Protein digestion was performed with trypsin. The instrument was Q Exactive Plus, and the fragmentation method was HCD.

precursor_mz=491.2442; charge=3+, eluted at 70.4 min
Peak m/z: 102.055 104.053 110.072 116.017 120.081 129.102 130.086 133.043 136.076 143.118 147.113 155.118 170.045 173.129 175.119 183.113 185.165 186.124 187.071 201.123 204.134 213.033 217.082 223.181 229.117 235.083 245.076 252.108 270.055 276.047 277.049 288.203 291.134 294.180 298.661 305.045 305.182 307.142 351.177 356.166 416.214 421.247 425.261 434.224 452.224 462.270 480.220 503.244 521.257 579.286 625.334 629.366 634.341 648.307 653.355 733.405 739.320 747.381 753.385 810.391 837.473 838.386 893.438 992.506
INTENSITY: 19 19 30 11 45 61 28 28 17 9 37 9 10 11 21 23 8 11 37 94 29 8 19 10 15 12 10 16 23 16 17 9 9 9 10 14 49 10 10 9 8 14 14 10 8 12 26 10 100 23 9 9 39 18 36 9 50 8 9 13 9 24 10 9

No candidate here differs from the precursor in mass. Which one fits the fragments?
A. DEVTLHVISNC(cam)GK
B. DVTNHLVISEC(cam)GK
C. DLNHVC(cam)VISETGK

Which one? C, DLNHVC(cam)VISETGK. Matched b and y ions stand at 3 for A, 2 for B and 14 for C.

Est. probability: 99%
Labelled peaks: y1 = 147.113 | y2 = 204.134 | y3 = 305.182 | y4 = 434.224 | y5 = 521.257 | y6 = 634.341 | y7 = 733.405 | y8 = 893.438 | y9 = 992.506 | b2 = 229.117 | b4 = 480.220 | b5 = 579.286 | b6 = 739.320 | b7 = 838.386 | y1-H2O = 129.102 | y1-NH3 = 130.086 | y2-H2O = 186.124 | y4-H2O = 416.214 | y5-H2O = 503.244 | a2 = 201.123 | a4 = 452.224 | a7 = 810.391 | int SE = 217.082 | int NH = 252.108 | int NHV = 351.177 | E immonium = 102.055 | H immonium = 110.072 | C(cam) immonium = 133.043